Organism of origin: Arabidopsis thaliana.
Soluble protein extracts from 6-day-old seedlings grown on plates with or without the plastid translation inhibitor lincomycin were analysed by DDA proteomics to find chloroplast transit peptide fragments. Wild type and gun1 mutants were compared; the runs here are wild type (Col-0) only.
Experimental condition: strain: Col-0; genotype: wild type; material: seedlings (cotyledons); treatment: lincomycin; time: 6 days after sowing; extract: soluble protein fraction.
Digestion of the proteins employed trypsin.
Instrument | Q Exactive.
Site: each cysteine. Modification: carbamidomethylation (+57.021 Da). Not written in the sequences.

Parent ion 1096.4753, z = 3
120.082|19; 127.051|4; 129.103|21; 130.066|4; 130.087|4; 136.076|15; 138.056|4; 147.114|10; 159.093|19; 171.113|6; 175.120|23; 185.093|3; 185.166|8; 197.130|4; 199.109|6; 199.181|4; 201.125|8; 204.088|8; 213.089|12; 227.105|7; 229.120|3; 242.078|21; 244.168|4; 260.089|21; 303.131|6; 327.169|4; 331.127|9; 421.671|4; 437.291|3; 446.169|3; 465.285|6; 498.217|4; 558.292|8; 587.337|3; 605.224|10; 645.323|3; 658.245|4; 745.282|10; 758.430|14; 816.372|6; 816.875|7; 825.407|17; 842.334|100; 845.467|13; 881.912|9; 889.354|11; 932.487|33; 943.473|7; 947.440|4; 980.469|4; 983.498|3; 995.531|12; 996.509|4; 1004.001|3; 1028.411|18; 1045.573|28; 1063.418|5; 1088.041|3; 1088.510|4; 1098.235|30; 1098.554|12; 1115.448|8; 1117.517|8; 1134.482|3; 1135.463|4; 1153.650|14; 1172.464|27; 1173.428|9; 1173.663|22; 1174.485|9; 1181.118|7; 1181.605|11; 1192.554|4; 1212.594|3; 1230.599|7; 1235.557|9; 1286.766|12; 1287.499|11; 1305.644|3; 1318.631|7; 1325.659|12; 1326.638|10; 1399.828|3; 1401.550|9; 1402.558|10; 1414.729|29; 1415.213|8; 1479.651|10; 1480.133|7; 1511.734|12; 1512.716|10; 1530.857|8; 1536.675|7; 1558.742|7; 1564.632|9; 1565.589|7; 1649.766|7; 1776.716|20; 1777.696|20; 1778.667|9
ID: GSDAPTQFTIHGLWPDYNDGSWPSCCYR
Certainty: 99%
Also possible: nothing close
Calculated mass: 3286.3873 Da; Matched intensity: 37%; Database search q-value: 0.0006; Observed mass: 3286.404 Da
Annotation: imm(F) at 120.08 | b2-18 at 127.05 | imm(Y) at 136.08 | imm(W) at 159.09 | y1 at 175.12 | b3-18 at 242.08 | b3 at 260.09 | a4 at 303.13 | int(PTQ) at 327.17 | b4 at 331.13 | y6(2+) at 421.67 | int(DGSW) at 446.17 | y3 at 498.22 | int(PDYND) at 605.22 | y4 at 658.25 | y5 at 745.28 | y6 at 842.33 | y7 at 1028.41 | y8 at 1115.45 | y18(2+) at 1135.46 | y9 at 1172.46 | y10 at 1287.50 | b13 at 1325.66 | y11 at 1401.55 | y11 13C at 1402.56 | b14 at 1511.73